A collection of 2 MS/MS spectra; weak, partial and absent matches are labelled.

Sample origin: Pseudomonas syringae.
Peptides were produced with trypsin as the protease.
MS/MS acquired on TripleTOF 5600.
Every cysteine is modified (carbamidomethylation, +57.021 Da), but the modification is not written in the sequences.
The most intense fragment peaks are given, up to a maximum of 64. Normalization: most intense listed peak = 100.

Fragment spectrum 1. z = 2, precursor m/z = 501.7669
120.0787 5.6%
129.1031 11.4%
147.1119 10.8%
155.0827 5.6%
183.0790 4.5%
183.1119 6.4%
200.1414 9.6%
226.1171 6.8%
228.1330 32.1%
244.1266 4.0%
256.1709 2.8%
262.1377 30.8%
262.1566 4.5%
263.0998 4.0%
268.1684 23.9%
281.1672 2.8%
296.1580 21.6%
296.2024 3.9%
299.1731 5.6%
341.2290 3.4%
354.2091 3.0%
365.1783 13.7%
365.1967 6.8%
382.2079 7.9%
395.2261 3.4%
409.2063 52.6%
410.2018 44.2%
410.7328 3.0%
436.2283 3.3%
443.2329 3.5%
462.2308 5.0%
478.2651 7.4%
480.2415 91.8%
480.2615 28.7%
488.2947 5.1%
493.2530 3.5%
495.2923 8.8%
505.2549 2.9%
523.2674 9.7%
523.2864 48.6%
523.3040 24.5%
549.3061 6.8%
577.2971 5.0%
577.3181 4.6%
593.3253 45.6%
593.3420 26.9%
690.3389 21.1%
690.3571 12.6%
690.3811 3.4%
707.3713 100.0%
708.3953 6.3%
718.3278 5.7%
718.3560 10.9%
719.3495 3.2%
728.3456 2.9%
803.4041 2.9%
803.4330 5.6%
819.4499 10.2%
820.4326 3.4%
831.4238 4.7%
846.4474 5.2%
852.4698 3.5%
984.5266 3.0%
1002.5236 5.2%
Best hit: [Gln->pyro-Glu]-QAINLAFDK
Assignment confidence: tentative, 50%
Other possibilities: [Gln->pyro-Glu]-QALNLAFDK, tentative, 50%
Leucine and isoleucine cannot be told apart here.
Observed mass: 1001.519 Da
Fragment assignments under the best match: 120.08 is F immonium, 129.10 is y1-H2O, 147.11 is y1, 155.08 is a2, 183.08 is b2, 228.13 is IN internal, 244.13 is y2-H2O, 262.14 is y2, 263.10 is FD internal, 268.17 is a3, 296.16 is b3, 382.21 is a4, 409.21 is y3, 410.20 is b4, 410.73 is y7^2+, 462.23 is y4-H2O, 480.24 is y4, 493.25 is precursor-NH3^2+, 495.29 is a5, 523.29 is b5, 577.30 is b6-NH3, 593.33 is y5, 690.34 is y6-NH3, 707.37 is y6, 803.43 is y7-NH3, 1002.52 is precursor

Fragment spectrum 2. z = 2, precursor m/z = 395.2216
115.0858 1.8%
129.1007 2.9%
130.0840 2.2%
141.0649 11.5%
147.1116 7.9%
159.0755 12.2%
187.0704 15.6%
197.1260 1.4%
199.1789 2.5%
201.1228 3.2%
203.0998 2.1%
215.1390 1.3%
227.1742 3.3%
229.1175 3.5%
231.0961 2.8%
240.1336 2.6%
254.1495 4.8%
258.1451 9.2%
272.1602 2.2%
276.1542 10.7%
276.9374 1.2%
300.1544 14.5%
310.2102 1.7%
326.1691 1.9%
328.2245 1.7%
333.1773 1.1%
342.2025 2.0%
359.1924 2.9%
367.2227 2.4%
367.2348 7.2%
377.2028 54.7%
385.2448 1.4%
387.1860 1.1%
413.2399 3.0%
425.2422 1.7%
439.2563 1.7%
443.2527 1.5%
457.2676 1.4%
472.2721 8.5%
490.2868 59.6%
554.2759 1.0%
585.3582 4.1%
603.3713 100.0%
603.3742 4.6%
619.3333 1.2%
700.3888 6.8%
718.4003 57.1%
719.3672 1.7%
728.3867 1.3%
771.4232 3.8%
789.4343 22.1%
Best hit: ADLLTEK
Assignment confidence: leaning, 65%
Other possibilities: ADILTEK, doubtful, 35%
Leucine and isoleucine cannot be told apart here.
Observed mass: 788.429 Da
Fragment assignments under the best match: 129.10 is y1-H2O, 130.08 is y1-NH3, 147.11 is y1, 159.08 is a2, 187.07 is b2, 199.18 is LL-CO internal, 201.12 is DL-CO internal, 215.14 is LT internal, 227.17 is LL internal, 229.12 is DL internal, 231.10 is TE internal, 258.15 is y2-H2O, 272.16 is a3, 276.15 is y2, 300.15 is b3, 310.21 is LLT-H2O internal, 328.22 is LLT internal, 342.20 is DLL internal, 359.19 is y3-H2O, 377.20 is y3, 385.24 is a4, 413.24 is b4, 443.25 is DLLT internal, 457.27 is LLTE internal, 472.27 is y4-H2O, 490.29 is y4, 585.36 is y5-H2O, 603.37 is y5, 700.39 is y6-H2O, 718.40 is y6, 789.43 is precursor